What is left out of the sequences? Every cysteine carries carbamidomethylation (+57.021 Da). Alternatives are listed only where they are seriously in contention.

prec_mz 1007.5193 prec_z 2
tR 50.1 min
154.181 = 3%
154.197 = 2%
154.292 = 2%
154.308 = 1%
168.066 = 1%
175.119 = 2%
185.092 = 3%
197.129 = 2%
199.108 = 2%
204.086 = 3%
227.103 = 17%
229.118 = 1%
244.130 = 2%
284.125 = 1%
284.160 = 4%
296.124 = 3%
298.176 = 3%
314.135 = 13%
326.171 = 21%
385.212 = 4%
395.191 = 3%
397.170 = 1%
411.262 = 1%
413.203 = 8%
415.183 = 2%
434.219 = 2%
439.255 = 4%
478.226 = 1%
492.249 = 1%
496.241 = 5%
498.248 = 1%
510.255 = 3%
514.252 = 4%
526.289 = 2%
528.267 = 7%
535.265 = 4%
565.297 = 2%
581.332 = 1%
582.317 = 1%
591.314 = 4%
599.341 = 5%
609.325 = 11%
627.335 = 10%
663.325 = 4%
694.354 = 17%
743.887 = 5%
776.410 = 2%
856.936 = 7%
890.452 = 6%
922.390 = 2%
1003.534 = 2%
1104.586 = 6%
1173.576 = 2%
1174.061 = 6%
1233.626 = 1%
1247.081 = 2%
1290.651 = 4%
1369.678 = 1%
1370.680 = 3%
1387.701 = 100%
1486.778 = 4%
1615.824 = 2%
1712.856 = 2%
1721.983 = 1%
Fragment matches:
175.119	y1
185.092	internal SP
197.129	b2-H2O
199.108	internal PE-CO
227.103	internal PE
229.118	internal EV
284.125	internal PGE
284.160	b3-H2O
296.124	internal SPE-H2O
314.135	internal SPE
326.171	internal PEV
413.203	internal SPEV
415.183	internal TSPE
434.219	y3
510.255	b5-H2O
528.267	b5
535.265	y4
599.341	a6
609.325	b6-H2O
627.335	b6
663.325	y5
694.354	y12++
743.887	y13++
776.410	y6
856.936	y15++
890.452	y7
1003.534	y8
1104.586	y9
1233.626	y10
1290.651	y11
1370.680	y12-NH3
1387.701	y12
1486.778	y13
1615.824	y14
1712.856	y15
Putative IDs:
1) LTSPEVPGETINLQTCVR (prob. 99%)
Theoretical neutral mass: 2013.0201 Da; Error: +2.0 ppm; Explained intensity: 81%; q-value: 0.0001; Taxon: Psylliodes chrysocephalus; Observed mass: 2013.024 Da; Order not shown by the fragments: L1-S3, C16-V17

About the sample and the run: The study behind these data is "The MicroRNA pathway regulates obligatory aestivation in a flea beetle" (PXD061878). Sample from Psylliodes chrysocephalus. Whole bodies of four females pooled, urea/thiourea extraction, chloroform/methanol precipitation, trypsin digestion in RapiGest, C18 StageTip cleanup; nano-LC reversed phase on Q Exactive HF, data-dependent top-10 HCD, label-free quantification in MaxQuant. The proteins were cleaved with trypsin. The method of fragmentation was HCD.